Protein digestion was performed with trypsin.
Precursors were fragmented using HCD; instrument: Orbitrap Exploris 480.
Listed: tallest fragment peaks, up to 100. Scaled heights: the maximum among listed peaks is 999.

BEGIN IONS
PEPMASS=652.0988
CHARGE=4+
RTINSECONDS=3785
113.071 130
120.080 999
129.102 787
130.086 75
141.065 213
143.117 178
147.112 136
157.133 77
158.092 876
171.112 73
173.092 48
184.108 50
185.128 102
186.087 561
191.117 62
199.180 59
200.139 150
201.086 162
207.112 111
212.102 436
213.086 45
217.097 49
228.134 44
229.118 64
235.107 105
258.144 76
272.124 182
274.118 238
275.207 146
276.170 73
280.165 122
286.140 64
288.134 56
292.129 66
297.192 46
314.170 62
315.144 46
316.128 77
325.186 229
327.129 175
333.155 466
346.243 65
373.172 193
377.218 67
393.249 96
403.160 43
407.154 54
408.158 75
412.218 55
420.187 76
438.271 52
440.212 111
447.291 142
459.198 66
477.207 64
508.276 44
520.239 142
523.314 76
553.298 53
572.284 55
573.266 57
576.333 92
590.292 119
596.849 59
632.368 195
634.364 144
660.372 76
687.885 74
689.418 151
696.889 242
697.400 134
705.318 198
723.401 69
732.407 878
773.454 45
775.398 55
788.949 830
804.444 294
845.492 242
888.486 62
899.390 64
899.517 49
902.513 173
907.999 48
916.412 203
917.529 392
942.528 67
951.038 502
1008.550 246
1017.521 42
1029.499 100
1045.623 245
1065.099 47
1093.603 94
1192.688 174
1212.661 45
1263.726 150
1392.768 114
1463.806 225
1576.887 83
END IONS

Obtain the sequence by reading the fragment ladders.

Converting the precursor at m/z 652.0988 (4+) to neutral mass gives 2604.366 Da.

y series from the C-terminal end, starting value H2O + H+ (19.018):
y1 147.112: +128.094 = K
y2 275.207: +128.095 = K
y3 346.243: +71.036 = A
y4 447.291: +101.048 = T
y5 576.333: +129.042 = E
y6 689.418: +113.085 = L/I
y7 804.444: +115.026 = D
y8 917.529: +113.085 = L/I
y9 1045.623: +128.094 = K
y10 1192.688: +147.065 = F
y11 1263.726: +71.038 = A
y12 1392.768: +129.042 = E
y13 1463.806: +71.038 = A
y14 1576.887: +113.081 = L/I
How far from the last y ion to MH+? 1028.49 = a gap, left open

b series (read from the N-terminus; start 1.007, a proton):
b2 186.087: +185.080 = a mass that would fit A + N, or G + Q
b3 333.155: +147.068 = F
b4 420.187: +87.032 = S
b5 477.207: +57.020 = G
b6 590.292: +113.085 = L/I
b7 705.318: +115.026 = D
b9 916.412: +211.094 = a mass that would fit N + P
b10 1029.499: +113.087 = L/I

Sequence with mass gaps: <185.080>FSGLD<211.094>LLAEAFKLDLETAKK. Leu and Ile weigh the same, so both are written L.

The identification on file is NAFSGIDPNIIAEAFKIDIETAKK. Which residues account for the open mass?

185.080 Da is NA, whose residues add up to 185.080.
211.094 Da is PN, whose residues add up to 211.096.
The peptide's calculated mass is 2604.380 Da.

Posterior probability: 0.99
Labelled peaks:
- 120.080: F immonium
- 732.407: y13(2+)
- 158.092: a2
- 788.949: y14(2+)
- 129.102: y1-H2O
- 186.087: b2
- 951.038: y17(2+)
- 333.155: b3
- 212.102: int PN
- 917.529: y8
- 804.444: y7
- 1008.550: y18(2+)
- 1045.623: y9
- 845.492: y15(2+)
- 696.889: y12(2+)
- 274.118: int FSG-H2O
- 325.186: int PNI
- 1463.806: y13
- 916.412: b9
- 705.318: b7
- 632.368: y11(2+)
- 373.172: int SGID
- 272.124: int AEA
- 143.117: int GI-CO
- 327.129: int DPN
- 1192.688: y10
- 902.513: y16(2+)
- 201.086: int AE
- 689.418: y6
- 200.139: int AK
- 1263.726: y11
- 275.207: y2
- 634.364: y17(3+)
- 447.291: y4
- 147.112: y1
- 590.292: b6
- 1392.768: y12
- 440.212: int IDPN
- 207.112: int FS-CO
- 235.107: int FS
- 185.128: int IA
- 1029.499: b10
- 1093.603: y20(2+)
- 576.333: y5
- 1576.887: y14
- 316.128: b3-NH3
- 157.133: int IA-CO
- 420.187: b4
- 258.144: int SGI
- 523.314: y9(2+)
- 130.086: y1-NH3
- 687.885: y12-H2O(2+)
- 171.112: int GI
- 276.170: int FK
- 723.401: y13-H2O(2+)
- 942.528: y17-NH3(2+)
- 292.129: int FSG
- 459.198: b5-H2O
- 346.243: y3
- 229.118: int ID
- 477.207: b5
- 286.140: int GID
- 899.390: b9-NH3
- 314.170: int IAE
- 596.849: y10(2+)
- 573.266: b6-NH3
- 572.284: b6-H2O
- 438.271: int PNII
- 184.108: int PN-CO
- 217.097: int FS-H2O
- 899.517: y8-H2O
- 173.092: int TA
- 1065.099: y19(2+)
- 315.144: b3-H2O
- 213.086: int DP
- 228.134: int NI
- 403.160: b4-NH3